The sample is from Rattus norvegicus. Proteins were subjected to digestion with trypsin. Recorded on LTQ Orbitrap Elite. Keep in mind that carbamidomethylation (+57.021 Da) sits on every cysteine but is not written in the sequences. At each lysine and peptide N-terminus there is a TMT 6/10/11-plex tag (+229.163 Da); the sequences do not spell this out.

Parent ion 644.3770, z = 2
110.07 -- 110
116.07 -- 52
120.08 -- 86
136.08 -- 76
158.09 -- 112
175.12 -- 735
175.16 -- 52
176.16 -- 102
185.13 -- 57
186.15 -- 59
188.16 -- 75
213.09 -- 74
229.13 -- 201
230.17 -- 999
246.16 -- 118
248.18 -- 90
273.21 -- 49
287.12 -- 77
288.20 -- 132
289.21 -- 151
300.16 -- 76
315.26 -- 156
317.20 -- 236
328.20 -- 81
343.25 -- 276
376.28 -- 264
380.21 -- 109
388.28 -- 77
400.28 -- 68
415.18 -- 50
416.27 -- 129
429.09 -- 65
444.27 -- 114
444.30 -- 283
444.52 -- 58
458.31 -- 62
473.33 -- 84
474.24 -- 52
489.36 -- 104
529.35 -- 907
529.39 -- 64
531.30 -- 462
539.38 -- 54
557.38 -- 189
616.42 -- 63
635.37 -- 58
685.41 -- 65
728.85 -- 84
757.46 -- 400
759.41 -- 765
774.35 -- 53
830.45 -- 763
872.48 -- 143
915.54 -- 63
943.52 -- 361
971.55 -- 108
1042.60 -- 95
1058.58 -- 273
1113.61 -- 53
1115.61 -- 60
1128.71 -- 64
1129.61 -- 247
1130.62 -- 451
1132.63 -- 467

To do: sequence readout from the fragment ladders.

For precursor m/z 644.3770 and charge 2+: neutral mass 1286.739 Da.

In the y series, reading runs from the C-terminus and begins at water plus a proton (19.018):
y1 175.12: +156.10 = R
y2 246.16: +71.04 = A
y4 458.31: +212.15 = a gap, perhaps L/I + V
y5 529.35: +71.04 = A
y7 757.46: +228.11 = a gap, perhaps D + L/I, or E + V, or M + P
y8 872.48: +115.02 = D
y9 971.55: +99.07 = V
Step from the final y ion to the whole peptide (MH+): 316.20 = S with the terminal +229.16

b ions read from the N-terminal end; the starting point is a proton (1.007):
b1 317.20: +316.19 = S with the terminal +229.16
b2 416.27: +99.07 = V
b3 531.30: +115.03 = D
b5 759.41: +228.11 = a gap, perhaps D + L/I, or E + V, or M + P
b6 830.45: +71.04 = A
b7 943.52: +113.07 = L/I
b8 1042.60: +99.08 = V
Difference between MH+ less water and the last b ion: 227.14 = a gap, perhaps A + R, or L/I + N, or Q + V

What the steps support is SVD<228.11>ALVAR; they leave the rest open. L = Leu or Ile.

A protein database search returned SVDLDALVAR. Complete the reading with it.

LD accounts for the 228.11 gap (calc. 228.111).
Its calculated mass is 1286.740 Da, and the precursor gives 1286.739.

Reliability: 0.99
Interpreted peaks: 158.09 is y1-NH3+; 175.12 is y1+; 185.13 is internal-AL; 229.13 is y2-NH3+; 230.17 is tag ion; 246.16 is y2+; 289.21 is a1+; 300.16 is internal-LDA; 317.20 is b1+; 328.20 is y3-NH3+; 388.28 is a2+; 415.18 is internal-DLDA; 416.27 is b2+; 458.31 is y4+; 529.35 is y5+; 531.30 is b3+; 635.37 is prec-H2O++; 757.46 is y7+; 759.41 is b5+; 830.45 is b6+; 872.48 is y8+; 915.54 is a7+; 943.52 is b7+; 971.55 is y9+; 1042.60 is b8+